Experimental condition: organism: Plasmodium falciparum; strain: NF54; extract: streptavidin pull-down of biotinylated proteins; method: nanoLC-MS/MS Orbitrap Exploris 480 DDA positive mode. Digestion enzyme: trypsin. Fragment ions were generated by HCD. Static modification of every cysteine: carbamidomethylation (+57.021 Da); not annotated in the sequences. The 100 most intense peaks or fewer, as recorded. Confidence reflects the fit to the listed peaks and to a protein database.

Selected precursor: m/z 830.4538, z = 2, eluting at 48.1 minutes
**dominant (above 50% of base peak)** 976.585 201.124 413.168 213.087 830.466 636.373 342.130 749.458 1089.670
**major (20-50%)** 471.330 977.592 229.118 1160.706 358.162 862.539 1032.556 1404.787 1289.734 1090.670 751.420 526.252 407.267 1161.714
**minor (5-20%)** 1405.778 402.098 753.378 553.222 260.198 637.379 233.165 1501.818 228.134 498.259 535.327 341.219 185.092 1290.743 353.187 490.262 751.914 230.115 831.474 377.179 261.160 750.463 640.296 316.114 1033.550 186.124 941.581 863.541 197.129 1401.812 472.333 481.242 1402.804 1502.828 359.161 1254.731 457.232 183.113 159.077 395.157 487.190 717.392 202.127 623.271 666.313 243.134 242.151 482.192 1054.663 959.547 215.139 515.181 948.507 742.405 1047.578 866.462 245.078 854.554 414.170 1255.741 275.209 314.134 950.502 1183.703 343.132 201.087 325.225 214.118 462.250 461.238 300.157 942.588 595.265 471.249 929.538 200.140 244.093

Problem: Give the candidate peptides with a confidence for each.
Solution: GTPDEAINLITQFLK
Certainty: 99%

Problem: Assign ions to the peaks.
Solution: 260.198 [y2] | 407.267 [y3] | 535.327 [y4] | 636.373 [y5] | 749.458 [y6] | 862.539 [y7] | 976.585 [y8] | 1089.670 [y9] | 1160.706 [y10] | 1404.787 [y12] | 1501.818 [y13] | 751.420 [y13^2] | 159.077 [b2] | 482.192 [b5-H2O] | 553.222 [b6-H2O] | 666.313 [b7-H2O] | 228.134 [a3] | 314.134 [TPD internal] | 316.114 [DEA internal] | 341.219 [INL internal] | 342.130 [PDE internal] | 413.168 [PDEA internal] | 526.252 [PDEAI internal] | 640.296 [PDEAIN internal] | 343.132 [PDE internal isotope] | 414.170 [PDEA internal isotope] | 637.379 [y5 isotope] | 750.463 [y6 isotope] | 863.541 [y7 isotope] | 977.592 [y8 isotope] | 1090.670 [y9 isotope] | 1161.714 [y10 isotope] | 1405.778 [y12 isotope] | 1502.828 [y13 isotope]

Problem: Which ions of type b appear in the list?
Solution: b2.